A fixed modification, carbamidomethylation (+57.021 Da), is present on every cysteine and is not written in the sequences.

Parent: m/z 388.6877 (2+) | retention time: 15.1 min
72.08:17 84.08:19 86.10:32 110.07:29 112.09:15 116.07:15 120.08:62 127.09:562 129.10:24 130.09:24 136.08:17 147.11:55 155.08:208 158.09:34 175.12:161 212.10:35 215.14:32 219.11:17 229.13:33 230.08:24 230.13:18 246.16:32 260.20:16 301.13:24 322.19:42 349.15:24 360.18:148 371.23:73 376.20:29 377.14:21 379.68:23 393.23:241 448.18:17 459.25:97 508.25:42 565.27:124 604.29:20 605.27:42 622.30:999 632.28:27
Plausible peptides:
  GPGGDFAR (near certain, 99%)
Modifications: none | Formula: C33H49N11O11 | Theoretical neutral mass: 775.3613 Da | Error: -0.6 ppm | Cleavages seen: 7 of 7 | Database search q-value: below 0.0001 | Taxon: Toxoplasma gondii | Measured neutral mass: 775.361 Da | Residues the ladder does not order: none
Labelled peaks: imm(R-NH3) = 112.09; imm(F) = 120.08; a2 = 127.09; b2 = 155.08; y1-NH3 = 158.09; y1 = 175.12; b3 = 212.10; internal-FA = 219.11; y2-NH3 = 229.13; internal-GGD = 230.08; y2 = 246.16; y7^2+ = 360.18; y3-NH3 = 376.20; internal-GGDF = 377.14; precursor-H2O^2+ = 379.68; y3 = 393.23; y4 = 508.25; y5 = 565.27; y6-H2O = 604.29; y6-NH3 = 605.27; y6 = 622.30

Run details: The sample was taken from Toxoplasma gondii ME49. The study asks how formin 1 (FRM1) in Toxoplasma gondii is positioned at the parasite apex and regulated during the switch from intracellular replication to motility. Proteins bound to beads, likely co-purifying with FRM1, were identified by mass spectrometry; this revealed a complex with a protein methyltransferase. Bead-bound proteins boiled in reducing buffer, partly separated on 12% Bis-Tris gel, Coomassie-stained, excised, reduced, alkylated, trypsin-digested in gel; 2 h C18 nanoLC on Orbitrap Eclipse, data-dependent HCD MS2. Protease: trypsin. Data were collected on Orbitrap Eclipse.